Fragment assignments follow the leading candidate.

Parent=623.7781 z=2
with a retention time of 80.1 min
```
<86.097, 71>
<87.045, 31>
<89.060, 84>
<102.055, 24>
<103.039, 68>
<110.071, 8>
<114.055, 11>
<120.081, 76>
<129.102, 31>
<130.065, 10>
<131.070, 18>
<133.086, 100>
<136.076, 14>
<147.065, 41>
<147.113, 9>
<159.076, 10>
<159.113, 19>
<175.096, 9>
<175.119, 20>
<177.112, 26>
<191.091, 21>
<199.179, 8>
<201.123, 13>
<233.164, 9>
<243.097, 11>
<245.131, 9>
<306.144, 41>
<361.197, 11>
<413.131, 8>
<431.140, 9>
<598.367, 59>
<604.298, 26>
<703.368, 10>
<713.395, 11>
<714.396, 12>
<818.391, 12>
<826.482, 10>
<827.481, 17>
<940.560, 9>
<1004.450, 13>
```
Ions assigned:
604.298  y_4
102.055  imm. E
175.119  y_1
1004.450  y_8
818.391  y_6
243.097  b_2
114.055  b_1
361.197  y_2
703.368  y_5
Best hit: [+42.0106]-AEGEDVGWWR [90%]
Elemental formula: C56H75N15O18
Calculated monoisotopic mass: 1245.5415 Da
Precursor mass error: +0.2 ppm
Matched intensity: 14%
Protein: BSD domain-containing protein 1 (BSDC1, Q9NW68)
Position in protein: 2-11
Measured neutral mass: 1245.542 Da

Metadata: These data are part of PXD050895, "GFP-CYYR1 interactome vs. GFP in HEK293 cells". Species sampled: Homo sapiens. Experimental condition: strain: HEK293; material: cell lysate; extract: GFP-Trap affinity pull-down. Digestion of the proteins employed trypsin. Data were collected with HCD fragmentation on Q Exactive HF-X.